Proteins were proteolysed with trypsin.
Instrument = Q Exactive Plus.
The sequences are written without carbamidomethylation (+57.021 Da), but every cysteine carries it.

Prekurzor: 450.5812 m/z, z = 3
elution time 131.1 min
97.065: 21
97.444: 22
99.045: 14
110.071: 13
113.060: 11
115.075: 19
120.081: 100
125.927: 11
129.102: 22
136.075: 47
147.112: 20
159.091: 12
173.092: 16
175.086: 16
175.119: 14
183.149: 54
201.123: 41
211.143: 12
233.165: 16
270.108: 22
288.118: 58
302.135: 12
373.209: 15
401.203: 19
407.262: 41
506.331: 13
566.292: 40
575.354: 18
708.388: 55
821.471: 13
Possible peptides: {"ATDLQLSDVFLK": "99%"}
PTMs: none; Monoisotopic mass: 1348.7238 Da; Precursor error: -1.5 ppm; Explained intensity: 57%; Cleavages seen: 8 of 11; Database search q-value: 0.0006
Peaks accounted for:
120.081	immonium F
129.102	y1-H2O
147.112	y1
173.092	b2
201.123	int(LS)
270.108	b3-H2O
288.118	b3
302.135	int(SDV)
373.209	a4
401.203	b4
407.262	y3
506.331	y4
708.388	y6
821.471	y7